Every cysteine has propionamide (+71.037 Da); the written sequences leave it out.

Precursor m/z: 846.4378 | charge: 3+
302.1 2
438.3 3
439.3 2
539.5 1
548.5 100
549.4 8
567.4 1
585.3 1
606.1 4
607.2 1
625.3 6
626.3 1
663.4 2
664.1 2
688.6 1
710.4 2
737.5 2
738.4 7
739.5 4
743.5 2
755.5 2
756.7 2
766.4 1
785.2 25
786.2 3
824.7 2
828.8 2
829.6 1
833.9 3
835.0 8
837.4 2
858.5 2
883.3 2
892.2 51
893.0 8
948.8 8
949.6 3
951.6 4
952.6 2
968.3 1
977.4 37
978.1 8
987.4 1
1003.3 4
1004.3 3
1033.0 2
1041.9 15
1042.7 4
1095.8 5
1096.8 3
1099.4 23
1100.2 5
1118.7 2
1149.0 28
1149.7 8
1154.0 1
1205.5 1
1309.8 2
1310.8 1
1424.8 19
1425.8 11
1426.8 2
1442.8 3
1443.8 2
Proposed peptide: QLVDEGIVDGWDDPRVPTISGIR
Confidence in the match: 0.99
Modifications: none
Precursor error: -0.2 ppm
Share of listed intensity explained: 77%
Protein match: Glutamine--tRNA ligase (glnS, Q188C8)
Location: 274-296
Species: Clostridioides difficile
Precursor neutral mass: 2536.292 Da
Fragment ions:
m/z 548.5: y10^2
m/z 892.2: y16^2
m/z 977.4: y18^2
m/z 1149.0: y21^2
m/z 785.2: y14^2
m/z 1099.4: y20^2
m/z 1424.8: b13-H2O
m/z 1041.9: y19^2
m/z 1425.8: b13-H2O M+1
m/z 948.8: y17^2
m/z 738.4: b7-NH3
m/z 625.3: b6-NH3
m/z 1095.8: y10
m/z 606.1: y11^2
m/z 739.5: b7-NH3 M+1
m/z 951.6: b9-H2O
m/z 1442.8: b13
m/z 1096.8: y10 M+1
m/z 438.3: b4-H2O
m/z 1443.8: b13 M+1
m/z 756.7: y13^2
m/z 663.4: y12^2
m/z 743.5: y7
m/z 952.6: b9-H2O M+1
m/z 626.3: b6-NH3 M+1

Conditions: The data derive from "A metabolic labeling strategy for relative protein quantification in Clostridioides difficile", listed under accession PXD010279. Sample species: Clostridioides difficile 630. Digestion enzyme: trypsin. Instrument used: LTQ Orbitrap Velos. Fragmentation used: CID. Fragments were measured at unit resolution, so match them within 0.5 m/z.